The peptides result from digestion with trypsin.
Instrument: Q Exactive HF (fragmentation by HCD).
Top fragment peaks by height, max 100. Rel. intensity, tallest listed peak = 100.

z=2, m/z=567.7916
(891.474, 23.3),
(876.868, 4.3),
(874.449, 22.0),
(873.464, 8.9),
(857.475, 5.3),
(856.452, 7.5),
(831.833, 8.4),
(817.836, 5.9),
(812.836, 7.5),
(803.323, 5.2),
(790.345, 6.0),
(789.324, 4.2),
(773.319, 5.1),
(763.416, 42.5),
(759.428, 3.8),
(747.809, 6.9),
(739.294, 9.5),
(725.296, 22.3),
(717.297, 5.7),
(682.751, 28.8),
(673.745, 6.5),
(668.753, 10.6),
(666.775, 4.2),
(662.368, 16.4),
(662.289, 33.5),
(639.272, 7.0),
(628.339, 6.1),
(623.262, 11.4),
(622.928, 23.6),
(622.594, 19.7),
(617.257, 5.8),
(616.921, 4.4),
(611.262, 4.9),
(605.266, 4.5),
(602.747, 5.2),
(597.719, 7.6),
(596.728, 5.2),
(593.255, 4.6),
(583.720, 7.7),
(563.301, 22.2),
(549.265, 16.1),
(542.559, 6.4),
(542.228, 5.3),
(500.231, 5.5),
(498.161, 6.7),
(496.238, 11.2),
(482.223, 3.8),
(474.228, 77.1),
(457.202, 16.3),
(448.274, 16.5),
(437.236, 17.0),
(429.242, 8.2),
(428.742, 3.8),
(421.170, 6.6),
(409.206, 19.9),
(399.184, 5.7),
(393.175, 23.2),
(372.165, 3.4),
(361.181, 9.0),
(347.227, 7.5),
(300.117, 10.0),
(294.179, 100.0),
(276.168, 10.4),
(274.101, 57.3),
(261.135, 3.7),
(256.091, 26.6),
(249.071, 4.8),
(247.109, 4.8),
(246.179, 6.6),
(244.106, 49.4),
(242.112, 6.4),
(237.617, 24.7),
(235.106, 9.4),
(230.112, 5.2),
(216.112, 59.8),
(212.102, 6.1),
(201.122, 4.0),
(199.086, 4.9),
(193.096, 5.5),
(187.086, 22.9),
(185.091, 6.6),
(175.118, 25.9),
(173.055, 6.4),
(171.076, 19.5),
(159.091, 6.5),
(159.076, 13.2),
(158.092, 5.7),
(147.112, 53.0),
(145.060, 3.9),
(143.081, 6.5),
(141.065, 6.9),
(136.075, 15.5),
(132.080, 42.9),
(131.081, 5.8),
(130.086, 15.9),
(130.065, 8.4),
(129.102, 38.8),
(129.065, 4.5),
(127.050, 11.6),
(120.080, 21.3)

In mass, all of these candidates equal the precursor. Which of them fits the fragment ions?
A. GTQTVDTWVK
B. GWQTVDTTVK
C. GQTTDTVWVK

Answer: B, GWQTVDTTVK. The matched b and y ions number 3 for A, 10 for B and 2 for C.

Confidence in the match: firm, 99%
Assignments: y1-H2O (129.102), y1-NH3 (130.086), y1 (147.112), Imm-W (159.091), a2 (216.112), b2 (244.106), y2 (246.179), y3 (347.227), b3 (372.165), y8-H2O 2+ (437.236), y4 (448.274), y5 (563.301), y6 (662.368), y7 (763.416), y8-H2O (873.464), y8-NH3 (874.449), y8 (891.474)